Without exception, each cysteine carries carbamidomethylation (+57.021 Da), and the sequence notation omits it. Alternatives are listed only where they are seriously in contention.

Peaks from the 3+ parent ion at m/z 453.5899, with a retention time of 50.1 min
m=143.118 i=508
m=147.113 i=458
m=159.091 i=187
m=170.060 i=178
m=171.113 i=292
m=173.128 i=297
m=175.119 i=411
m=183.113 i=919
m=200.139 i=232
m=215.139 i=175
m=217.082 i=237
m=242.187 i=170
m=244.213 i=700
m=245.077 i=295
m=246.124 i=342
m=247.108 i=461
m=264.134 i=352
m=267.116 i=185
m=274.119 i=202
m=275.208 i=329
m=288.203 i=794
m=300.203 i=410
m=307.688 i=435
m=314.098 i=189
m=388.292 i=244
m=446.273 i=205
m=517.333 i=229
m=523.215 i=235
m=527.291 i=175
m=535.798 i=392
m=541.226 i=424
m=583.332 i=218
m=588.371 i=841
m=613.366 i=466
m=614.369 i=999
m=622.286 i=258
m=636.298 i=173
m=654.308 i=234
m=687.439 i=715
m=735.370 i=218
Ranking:
1. QVDESIVAEIKK (99%)
Modifications: none
Formula: C59H103N15O21
Calculated mass: 1357.7453 Da
Matched intensity: 25%
Bonds covered: 6 of 11
Measured neutral mass: 1357.748 Da
Order not fixed by the main ion series: Q1-I6
What each peak is: y5 = 588.371, y6 = 687.439, y1 = 147.113, b5-H2O = 541.226, y2 = 275.208, y3 = 388.292, b6-H2O = 654.308, a2 = 200.139, y4 = 517.333

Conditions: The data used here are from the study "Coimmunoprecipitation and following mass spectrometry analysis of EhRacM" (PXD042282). Source organism: Entamoeba histolytica HM-1:IMSS. Cleavage enzyme: trypsin. Measured on Orbitrap Fusion Lumos.